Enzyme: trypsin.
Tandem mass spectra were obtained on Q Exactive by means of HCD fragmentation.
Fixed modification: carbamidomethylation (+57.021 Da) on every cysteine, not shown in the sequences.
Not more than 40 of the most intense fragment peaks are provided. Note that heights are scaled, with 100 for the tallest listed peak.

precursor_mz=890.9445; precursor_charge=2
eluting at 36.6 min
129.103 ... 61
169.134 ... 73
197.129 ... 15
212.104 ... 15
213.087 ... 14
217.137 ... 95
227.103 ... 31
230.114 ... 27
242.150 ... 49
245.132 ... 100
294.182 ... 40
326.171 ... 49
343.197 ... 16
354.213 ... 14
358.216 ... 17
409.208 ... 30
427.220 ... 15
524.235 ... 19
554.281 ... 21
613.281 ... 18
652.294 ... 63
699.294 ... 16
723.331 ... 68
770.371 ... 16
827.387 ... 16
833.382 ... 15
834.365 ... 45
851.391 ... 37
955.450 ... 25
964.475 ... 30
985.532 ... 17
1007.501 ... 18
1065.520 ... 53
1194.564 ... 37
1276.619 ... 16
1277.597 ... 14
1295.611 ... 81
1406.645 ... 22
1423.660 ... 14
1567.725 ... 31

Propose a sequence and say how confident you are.
1. LMLQTETIQAGADDFK | high

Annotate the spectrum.
| m/z | ion |
|---|---|
| 294.182 | y2 |
| 409.208 | y3 |
| 524.235 | y4 |
| 652.294 | y6 |
| 723.331 | y7 |
| 851.391 | y8 |
| 964.475 | y9 |
| 1065.520 | y10 |
| 1194.564 | y11 |
| 1295.611 | y12 |
| 1423.660 | y13 |
| 245.132 | b2 |
| 358.216 | b3 |
| 129.103 | y1-H2O |
| 833.382 | y8-H2O |
| 834.365 | y8-NH3 |
| 1277.597 | y12-H2O |
| 1406.645 | y13-NH3 |
| 217.137 | a2 |
| 212.104 | internal-QT-H2O |
| 230.114 | internal-QT |
| 242.150 | internal-LQ |
| 343.197 | internal-LQT |

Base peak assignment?
m/z 245.132 corresponds to b2, i.e. the first 2 residues (LM), charge 1+.

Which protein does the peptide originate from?
Phakinin (BFSP2, Q13515), residues 174 to 189.